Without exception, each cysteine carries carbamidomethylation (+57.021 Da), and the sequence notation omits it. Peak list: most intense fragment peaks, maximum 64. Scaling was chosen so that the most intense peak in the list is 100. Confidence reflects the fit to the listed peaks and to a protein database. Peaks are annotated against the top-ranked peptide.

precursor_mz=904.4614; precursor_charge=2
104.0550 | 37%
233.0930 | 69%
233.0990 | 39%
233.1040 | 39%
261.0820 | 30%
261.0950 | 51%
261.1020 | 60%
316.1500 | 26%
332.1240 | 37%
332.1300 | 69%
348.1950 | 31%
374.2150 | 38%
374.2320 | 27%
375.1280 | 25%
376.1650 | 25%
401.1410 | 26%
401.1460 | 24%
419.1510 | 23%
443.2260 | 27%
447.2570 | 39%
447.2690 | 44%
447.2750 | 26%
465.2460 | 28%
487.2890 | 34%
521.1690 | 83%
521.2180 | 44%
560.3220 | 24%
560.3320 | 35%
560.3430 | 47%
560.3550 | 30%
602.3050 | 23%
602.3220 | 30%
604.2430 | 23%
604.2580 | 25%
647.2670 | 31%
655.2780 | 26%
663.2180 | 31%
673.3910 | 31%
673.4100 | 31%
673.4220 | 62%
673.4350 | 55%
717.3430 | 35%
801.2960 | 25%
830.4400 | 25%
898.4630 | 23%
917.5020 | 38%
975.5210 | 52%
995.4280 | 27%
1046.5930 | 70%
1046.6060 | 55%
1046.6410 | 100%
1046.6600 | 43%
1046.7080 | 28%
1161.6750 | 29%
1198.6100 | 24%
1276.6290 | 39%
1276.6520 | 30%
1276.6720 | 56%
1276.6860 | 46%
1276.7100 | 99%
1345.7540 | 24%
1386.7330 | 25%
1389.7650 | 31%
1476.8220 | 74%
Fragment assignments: y4 at 447.2570; y5 at 560.3430; y6 at 673.4220; y9 at 1046.6410; y11 at 1276.6720; y12 at 1389.7650; y13 at 1476.8220; b2 at 261.0950; b3 at 332.1300; b6 at 647.2670; y15-NH3²⁺ at 830.4400; b4-H2O at 401.1460; a2 at 233.0930; int. SLD at 316.1500; imm. M at 104.0550
Call: MEASLDDPYILIVNSK (almost certain, 99%)
Modified residues: none
Molecular formula: C80H130N18O27S
Calculated mass: 1806.9074 Da
Precursor error: +0.5 ppm
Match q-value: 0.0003
From protein: Chaperonin GroEL (groL, A0A423V5M7)
Species: Streptomyces globisporus

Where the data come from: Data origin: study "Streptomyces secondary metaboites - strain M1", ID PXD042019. The origin of the sample is Streptomyces globisporus. The sample: strain: M1 (rhizosphere isolate); material: mycelium (intracellular proteins); time: 3 days; extract: tryptic/Lys-C peptides of TCA-precipitated protein. The enzyme used for digestion was trypsin. The mass spectrometer was TripleTOF 5600.